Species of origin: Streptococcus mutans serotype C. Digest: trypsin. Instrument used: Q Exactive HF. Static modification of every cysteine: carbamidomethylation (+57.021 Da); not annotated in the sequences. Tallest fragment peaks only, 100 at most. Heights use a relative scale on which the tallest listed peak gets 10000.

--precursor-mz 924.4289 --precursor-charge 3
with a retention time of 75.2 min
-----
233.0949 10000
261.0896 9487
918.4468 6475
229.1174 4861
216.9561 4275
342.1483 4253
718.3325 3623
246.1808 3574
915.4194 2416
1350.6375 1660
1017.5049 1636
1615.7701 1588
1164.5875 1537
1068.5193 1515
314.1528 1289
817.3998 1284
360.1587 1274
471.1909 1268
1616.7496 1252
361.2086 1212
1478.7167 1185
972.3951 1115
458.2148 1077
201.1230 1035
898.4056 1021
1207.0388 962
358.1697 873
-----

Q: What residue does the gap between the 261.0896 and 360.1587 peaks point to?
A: It works out to 99.0691, which fits valine (V) (residue mass 99.0684).

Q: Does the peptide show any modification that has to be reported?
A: No reportable modification.

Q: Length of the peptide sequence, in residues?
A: It contains 24 residues.

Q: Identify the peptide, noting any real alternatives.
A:
  EMVEFSAQAYHQGEFVTVNNEDVK - 99%

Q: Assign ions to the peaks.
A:
246.1808 → y2
361.2086 → y3
718.3325 → y6
817.3998 → y7
918.4468 → y8
1017.5049 → y9
1164.5875 → y10
1350.6375 → y12
1478.7167 → y13
1615.7701 → y14
1068.5193 → y19++
261.0896 → b2
360.1587 → b3
342.1483 → b3-H2O
471.1909 → b4-H2O
233.0949 → a2
201.1230 → VT internal
229.1174 → VE internal
358.1697 → SAQA internal

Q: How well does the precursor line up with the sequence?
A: Expected m/z 924.4254; deviation +3.8 ppm.

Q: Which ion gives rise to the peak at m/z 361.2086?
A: Identity of m/z 361.2086: y3 - the last 3 residues (DVK), charge 1+.

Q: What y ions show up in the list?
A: y2, y3, y6, y7, y8, y9, y10, y12, y13, y14 and y19.